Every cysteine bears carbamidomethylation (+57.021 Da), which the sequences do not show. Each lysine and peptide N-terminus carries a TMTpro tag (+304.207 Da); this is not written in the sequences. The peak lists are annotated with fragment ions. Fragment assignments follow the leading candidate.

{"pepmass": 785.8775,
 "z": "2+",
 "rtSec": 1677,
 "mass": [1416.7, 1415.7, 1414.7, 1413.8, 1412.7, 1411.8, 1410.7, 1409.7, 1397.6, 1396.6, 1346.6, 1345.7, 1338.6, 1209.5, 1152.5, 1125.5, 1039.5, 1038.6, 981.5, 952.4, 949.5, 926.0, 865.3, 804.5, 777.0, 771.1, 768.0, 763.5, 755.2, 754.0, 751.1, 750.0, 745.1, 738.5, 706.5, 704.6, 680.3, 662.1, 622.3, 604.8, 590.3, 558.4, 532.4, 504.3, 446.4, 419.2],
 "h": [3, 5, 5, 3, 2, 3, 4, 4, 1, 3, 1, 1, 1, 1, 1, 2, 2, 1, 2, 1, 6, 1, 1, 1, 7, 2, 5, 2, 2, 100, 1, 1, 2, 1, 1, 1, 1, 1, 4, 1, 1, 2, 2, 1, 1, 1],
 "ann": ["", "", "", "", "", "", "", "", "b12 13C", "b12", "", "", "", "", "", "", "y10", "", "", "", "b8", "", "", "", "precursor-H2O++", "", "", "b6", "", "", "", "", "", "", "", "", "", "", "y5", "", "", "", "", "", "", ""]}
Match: GGISSGGEGM(ox)QDR, probability 90%
Modified residues: oxidation on M10
Chemical formula: C55[13C]7H104N18[15N]2O25S
Species: Rattus norvegicus

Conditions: The sample originates from Rattus norvegicus. The sample: strain: Sprague Dawley; material: supraoptic nucleus (neuronal cell bodies); group: treatments mixed within TMT plex: control and 48 h water deprivation; fraction: 12. Proteolytic enzyme: trypsin. Tandem mass spectra were obtained on Orbitrap Fusion Lumos by means of CID fragmentation. MS2 resolution: low (0.5 m/z tolerance).